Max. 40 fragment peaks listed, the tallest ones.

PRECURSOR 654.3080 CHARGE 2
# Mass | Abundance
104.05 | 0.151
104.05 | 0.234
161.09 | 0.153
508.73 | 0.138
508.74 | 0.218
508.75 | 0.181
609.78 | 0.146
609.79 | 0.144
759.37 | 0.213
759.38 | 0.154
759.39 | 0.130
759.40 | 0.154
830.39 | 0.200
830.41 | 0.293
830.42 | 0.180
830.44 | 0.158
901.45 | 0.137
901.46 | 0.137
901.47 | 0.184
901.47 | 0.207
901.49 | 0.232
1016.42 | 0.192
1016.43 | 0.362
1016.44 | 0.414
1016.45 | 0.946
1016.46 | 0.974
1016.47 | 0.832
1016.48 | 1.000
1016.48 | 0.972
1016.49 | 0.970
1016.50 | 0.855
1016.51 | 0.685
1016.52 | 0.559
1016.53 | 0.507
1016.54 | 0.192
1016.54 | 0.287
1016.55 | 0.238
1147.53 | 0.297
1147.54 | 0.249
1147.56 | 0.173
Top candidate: DLRSWTAADMAA
Conf.: 99%
Could also be: none found
Formula: C55H86N16O19S
Calculated mass: 1306.5976 Da
Matched intensity: 17%
Bond coverage: 6 of 11
Observed mass: 1306.601 Da
Order not shown by the fragments: D1-T6
Peaks accounted for: 161.09 [y2] | 759.38 [b6] | 830.42 [b7] | 901.46 [b8] | 1016.48 [b9] | 508.74 [b9++] | 1147.53 [b10] | 609.78 [b11++] | 104.05 [imm M]

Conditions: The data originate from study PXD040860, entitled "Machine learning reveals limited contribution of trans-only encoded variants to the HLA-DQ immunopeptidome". The sample was taken from Homo sapiens. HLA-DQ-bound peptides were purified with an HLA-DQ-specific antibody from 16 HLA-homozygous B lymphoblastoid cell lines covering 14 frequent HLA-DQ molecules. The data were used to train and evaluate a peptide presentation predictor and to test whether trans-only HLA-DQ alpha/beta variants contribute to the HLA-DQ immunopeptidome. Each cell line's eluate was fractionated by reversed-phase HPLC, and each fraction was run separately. Experimental condition: run type: fraction series; strain: IHW09031; material: HLA-homozygous B lymphoblastoid cells; medium: RPMI with 15% fetal bovine serum and sodium pyruvate; extract: HLA-DQ-bound peptides (SPVL3 antibody affinity eluate); fraction: RP-HPLC fraction 21. Enzyme: none (no digestion step). MS instrument: TripleTOF 5600.